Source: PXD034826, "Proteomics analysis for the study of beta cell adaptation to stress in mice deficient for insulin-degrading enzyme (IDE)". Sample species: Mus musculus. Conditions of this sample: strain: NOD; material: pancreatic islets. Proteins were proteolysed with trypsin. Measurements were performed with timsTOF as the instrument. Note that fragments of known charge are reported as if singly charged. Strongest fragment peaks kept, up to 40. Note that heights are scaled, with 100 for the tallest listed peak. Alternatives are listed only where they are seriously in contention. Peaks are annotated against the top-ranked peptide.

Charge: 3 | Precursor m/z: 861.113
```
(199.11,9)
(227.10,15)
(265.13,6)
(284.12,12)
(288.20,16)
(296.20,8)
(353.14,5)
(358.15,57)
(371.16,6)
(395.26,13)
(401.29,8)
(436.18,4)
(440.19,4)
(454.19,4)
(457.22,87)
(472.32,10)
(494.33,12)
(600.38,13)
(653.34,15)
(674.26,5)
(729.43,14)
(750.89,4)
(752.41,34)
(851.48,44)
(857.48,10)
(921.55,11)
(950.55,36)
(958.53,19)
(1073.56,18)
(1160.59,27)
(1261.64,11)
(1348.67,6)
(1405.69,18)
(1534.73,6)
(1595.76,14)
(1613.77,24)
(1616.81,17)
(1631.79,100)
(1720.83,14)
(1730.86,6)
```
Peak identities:
| m/z | ion |
|---|---|
| 288.20 | y2 |
| 401.29 | y3 |
| 472.32 | y4 |
| 600.38 | y5 |
| 729.43 | y6 |
| 857.48 | y7 |
| 958.53 | y8 |
| 1073.56 | y9 |
| 1160.59 | y10 |
| 1261.64 | y11 |
| 1348.67 | y12 |
| 1405.69 | y13 |
| 1534.73 | y14 |
| 1631.79 | y15 |
| 1730.86 | y16 |
| 358.15 | b2 |
| 457.22 | b3 |
| 653.34 | b5 |
| 752.41 | b6 |
| 851.48 | b7 |
| 950.55 | b8 |
| 1613.77 | y15-H2O |
| 199.11 | internal-PE-CO |
| 227.10 | internal-PE |
| 284.12 | internal-PEG |
| 296.20 | internal-VPV |
| 371.16 | internal-PEGS |
| 395.26 | internal-VPVV |
| 494.33 | internal-PVVVV |
Candidate: (cam)-YHVPVVVVPEGSTSDTQEQAILR
Match probability: 0.70
Lower-ranked matches: none